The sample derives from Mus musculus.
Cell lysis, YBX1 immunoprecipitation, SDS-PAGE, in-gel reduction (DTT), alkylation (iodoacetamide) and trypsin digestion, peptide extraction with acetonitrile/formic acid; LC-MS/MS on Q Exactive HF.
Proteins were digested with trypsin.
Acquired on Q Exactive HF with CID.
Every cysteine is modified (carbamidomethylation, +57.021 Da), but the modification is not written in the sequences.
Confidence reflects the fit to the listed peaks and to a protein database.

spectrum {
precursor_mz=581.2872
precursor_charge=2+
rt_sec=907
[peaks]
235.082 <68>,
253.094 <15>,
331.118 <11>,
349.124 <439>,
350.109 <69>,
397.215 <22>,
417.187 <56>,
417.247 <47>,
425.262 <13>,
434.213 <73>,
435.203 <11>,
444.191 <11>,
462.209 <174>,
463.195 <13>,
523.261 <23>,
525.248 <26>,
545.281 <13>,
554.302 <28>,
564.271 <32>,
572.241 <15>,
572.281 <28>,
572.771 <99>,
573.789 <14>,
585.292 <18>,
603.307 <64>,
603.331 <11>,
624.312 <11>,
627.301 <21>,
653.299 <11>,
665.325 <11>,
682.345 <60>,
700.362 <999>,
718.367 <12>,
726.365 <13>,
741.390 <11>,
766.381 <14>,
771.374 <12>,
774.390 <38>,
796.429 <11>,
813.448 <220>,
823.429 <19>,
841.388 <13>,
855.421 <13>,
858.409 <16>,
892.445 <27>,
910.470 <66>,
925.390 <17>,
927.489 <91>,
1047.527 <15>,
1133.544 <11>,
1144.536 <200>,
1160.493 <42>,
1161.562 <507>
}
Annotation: [(235.08, "b2"), (331.12, "b3-18"), (349.12, "b3"), (417.25, "y3"), (434.21, "a4"), (444.19, "b4-18"), (462.21, "b4"), (572.28, "precursor-18^2+"), (572.77, "precursor-17^2+"), (585.29, "y5-18"), (603.31, "y5"), (682.35, "y6-18"), (700.36, "y6"), (796.43, "y7-17"), (813.45, "y7"), (841.39, "b8-17"), (858.41, "b8"), (910.47, "y8-17"), (927.49, "y8"), (1047.53, "y9-17"), (1161.56, "precursor")]
Top candidate: D[-18.0106]HNIPGELER
Confidence in the match: 90%
Modified residues: dehydration on D1
Molecular formula: C49H76N16O17
Explained intensity: 78%
Bonds covered: 6 of 9
Protein match: Myosin-10 (Myh10, Q61879)
Residues: 207-216